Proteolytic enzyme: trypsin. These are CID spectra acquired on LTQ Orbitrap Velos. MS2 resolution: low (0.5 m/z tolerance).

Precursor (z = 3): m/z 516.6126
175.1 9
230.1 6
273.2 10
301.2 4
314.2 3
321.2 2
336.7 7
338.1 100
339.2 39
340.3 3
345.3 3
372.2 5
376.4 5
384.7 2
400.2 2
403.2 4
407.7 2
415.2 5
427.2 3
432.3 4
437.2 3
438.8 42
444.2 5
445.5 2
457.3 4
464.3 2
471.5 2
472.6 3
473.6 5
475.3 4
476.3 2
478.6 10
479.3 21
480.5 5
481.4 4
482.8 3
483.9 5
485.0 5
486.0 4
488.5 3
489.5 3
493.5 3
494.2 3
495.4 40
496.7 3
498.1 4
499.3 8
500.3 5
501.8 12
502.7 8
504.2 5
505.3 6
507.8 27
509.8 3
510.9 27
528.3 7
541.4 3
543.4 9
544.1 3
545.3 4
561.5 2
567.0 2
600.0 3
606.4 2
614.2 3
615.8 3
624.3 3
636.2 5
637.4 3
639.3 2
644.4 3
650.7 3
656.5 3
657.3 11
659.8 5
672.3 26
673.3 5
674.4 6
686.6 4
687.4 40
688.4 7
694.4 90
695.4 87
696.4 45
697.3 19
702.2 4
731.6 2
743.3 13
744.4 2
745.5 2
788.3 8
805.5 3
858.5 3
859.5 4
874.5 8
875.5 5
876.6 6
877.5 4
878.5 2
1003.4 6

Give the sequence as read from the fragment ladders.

The precursor appears at m/z 516.6126 with charge 3+; its neutral mass is 1546.816 Da.

Beginning at water plus a proton (19.018), read the y ions from the C-terminus:
y1 175.1: +156.1 = R
y3 444.2: +269.1 = a gap, perhaps L/I + R
y4 545.3: +101.1 = T
y5 674.4: +129.1 = E
y6 805.5: +131.1 = M
The gap from the last y ion to the whole peptide (MH+) is 742.3, which corresponds to a gap, perhaps K(+229.16) + R, after taking off the terminal +229.16

In the b series, reading runs from the N-terminus and begins at a proton (1.007):
b1 301.2: +300.2 = A with the terminal +229.16
b2 415.2: +114.0 = N
b3 543.4: +128.2 = Q
b4 672.3: +128.9 = E
b5 743.3: +71.0 = A
b6 874.5: +131.2 = M
b7 1003.4: +128.9 = E

That gives [TMT6plex]-ANQEAMET<269.1>R; these steps do not settle the rest.

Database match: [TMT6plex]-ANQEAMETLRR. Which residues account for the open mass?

- LR: calculated 269.185, observed 269.1
Total: 1546.809 Da calculated, 1546.816 Da from the precursor.

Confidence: secure
Annotation: y5^2 = 338.1 | y7^2 = 438.8 | b10^2 = 687.4 | prec-H2O^3 = 510.9 | b4 = 672.3 | b5 = 743.3 | y5-NH3 = 657.3 | a1 or y4^2 = 273.2 | y1 = 175.1 | b3 = 543.4 | b6 = 874.5 | b7 = 1003.4 | y5 = 674.4 | b6 isotope = 875.5 | b4 isotope = 673.3 | y3 = 444.2 | b2 = 415.2 | b1 = 301.2 | y4 = 545.3 | y6 = 805.5 | y10^2 = 624.3 | b5 isotope = 744.4